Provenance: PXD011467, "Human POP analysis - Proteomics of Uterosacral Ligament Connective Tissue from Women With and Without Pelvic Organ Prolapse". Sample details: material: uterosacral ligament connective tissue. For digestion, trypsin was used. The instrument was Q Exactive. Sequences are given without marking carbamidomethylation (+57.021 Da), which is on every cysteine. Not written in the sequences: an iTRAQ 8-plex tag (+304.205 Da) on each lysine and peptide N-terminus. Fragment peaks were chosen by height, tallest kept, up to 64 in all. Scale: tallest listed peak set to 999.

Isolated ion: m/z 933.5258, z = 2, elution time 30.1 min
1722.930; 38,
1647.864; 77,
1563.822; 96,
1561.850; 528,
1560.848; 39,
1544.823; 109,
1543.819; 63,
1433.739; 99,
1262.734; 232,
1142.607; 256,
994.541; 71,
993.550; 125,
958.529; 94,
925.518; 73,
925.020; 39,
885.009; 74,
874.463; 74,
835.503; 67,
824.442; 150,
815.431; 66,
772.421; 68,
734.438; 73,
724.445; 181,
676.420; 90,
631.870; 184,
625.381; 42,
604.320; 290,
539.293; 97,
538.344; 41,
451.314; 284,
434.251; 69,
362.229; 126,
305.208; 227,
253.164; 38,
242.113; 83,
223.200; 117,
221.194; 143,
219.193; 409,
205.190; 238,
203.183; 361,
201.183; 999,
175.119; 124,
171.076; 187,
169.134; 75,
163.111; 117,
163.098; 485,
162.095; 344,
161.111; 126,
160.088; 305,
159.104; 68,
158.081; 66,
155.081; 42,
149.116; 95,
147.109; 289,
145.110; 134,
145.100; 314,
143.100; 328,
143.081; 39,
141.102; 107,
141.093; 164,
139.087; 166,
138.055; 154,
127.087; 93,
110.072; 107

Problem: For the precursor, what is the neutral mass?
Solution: Result 1865.037 Da; calc: (m/z − 1.00728) × 2.

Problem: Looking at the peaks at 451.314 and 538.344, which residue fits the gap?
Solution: The residue matching the gap of 87.030 is serine (S), residue mass 87.032.

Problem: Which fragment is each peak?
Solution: 451.314 y1+, 538.344 y2+, 625.381 y3+, 724.445 y4+, 993.550 y7+, 1262.734 y9+, 631.870 y9++, 604.320 b3+, 1142.607 b8+, 925.020 precursor-NH3++, 925.518 precursor-NH3++ M+1

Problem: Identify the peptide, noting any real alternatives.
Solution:
#1 PSDLRPGDVSSK: firm, 99%

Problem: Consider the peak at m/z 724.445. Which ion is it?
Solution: That's y4+ at m/z 724.445, in other words the last 4 residues (VSSK), charge 1+.

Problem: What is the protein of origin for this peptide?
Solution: Caldesmon (CALD1, Q05682), residues 764 to 775.